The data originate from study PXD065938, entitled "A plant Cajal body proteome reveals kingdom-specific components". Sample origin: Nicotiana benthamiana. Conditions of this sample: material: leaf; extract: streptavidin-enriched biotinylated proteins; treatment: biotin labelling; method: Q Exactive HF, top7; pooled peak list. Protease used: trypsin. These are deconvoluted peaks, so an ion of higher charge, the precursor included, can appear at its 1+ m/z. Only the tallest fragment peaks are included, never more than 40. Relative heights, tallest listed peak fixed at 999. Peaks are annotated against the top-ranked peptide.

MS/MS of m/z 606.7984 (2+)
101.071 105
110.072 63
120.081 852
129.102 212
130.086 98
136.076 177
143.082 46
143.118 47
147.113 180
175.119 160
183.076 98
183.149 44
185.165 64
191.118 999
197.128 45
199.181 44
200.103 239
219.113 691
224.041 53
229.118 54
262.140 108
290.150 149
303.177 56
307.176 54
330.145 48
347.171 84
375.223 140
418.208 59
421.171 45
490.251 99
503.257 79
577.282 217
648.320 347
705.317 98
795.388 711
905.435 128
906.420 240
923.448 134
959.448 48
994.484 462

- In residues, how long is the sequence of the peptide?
  Its length is 11 residues.

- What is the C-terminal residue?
  K, that is, lysine.

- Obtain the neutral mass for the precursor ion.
  Taking the proton mass 1.00728 off the m/z and then multiplying by 2 gives 1211.582 Da.

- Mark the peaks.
  147.113	y1
262.140	y2
375.223	y3
490.251	y4
577.282	y5
648.320	y6
795.388	y7
923.448	y8
994.484	y9
219.113	b2
290.150	b3
418.208	b4
129.102	y1-H2O
130.086	y1-NH3
905.435	y8-H2O
906.420	y8-NH3
191.118	a2
200.103	AQ internal
229.118	DL internal
347.171	FAQ internal
421.171	FASD internal
101.071	immonium Q
120.081	immonium F

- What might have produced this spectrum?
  {"AFAQFASDLDK": 0.99}

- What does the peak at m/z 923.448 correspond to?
  The m/z 923.448 peak is y8, meaning the last 8 residues (QFASDLDK), charge 1+.

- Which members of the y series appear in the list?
  y1, y2, y3, y4, y5, y6, y7, y8 and y9.

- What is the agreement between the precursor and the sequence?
  Error in ppm: 0.0 (calculated m/z 606.7984).

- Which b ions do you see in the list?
  b2, b3 and b4.